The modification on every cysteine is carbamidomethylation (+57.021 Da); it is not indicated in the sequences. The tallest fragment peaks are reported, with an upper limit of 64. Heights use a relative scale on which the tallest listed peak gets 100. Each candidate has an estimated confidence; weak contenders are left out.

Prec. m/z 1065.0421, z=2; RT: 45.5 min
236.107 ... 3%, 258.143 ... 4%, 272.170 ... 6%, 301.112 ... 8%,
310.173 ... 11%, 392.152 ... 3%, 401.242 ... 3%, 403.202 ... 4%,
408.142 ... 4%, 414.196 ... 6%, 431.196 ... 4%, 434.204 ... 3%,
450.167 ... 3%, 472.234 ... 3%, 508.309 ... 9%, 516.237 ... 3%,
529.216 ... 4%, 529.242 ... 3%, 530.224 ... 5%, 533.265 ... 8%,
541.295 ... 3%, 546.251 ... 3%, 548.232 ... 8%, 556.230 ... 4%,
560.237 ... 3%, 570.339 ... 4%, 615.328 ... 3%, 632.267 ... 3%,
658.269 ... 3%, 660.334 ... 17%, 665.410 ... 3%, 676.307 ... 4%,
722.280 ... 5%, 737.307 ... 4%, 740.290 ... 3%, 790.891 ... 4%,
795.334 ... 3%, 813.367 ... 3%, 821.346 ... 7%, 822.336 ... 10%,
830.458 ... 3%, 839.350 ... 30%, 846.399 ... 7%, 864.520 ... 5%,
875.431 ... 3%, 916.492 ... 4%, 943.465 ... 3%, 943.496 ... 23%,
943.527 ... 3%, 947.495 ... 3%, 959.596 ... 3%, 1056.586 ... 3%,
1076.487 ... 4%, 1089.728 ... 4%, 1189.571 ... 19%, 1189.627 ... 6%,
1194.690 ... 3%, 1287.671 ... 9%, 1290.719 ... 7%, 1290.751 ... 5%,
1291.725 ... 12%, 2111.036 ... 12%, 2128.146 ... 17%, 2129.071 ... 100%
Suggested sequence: GVEFDQYPSEILSGVVVYK (prob. 0.90)
Modifications: none; Molecular formula: C99H149N21O31; Cleavages seen: 4 of 18; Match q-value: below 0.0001; Source protein: TonB-dependent maltose outer membrane transporter malA (malA, A0A0H3C8W8); Organism: Caulobacter vibrioides; Measured neutral mass: 2128.070 Da; Stretches of unproven order: G1-D5, Q6-Y7, P8-V15, Y18-K19
Ion assignments: 258.143 [a3]; 310.173 [y2]; 508.309 [y4]; 530.224 [b5-H2O]; 548.232 [b5]; 821.346 [b7-H2O]; 839.350 [b7]; 1290.719 [y12]; 2129.071 [prec]

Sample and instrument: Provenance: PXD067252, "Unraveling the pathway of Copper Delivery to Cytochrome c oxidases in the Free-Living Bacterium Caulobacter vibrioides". organism=Caulobacter vibrioides NA1000. The protease used was trypsin. Instrument: timsTOF Pro.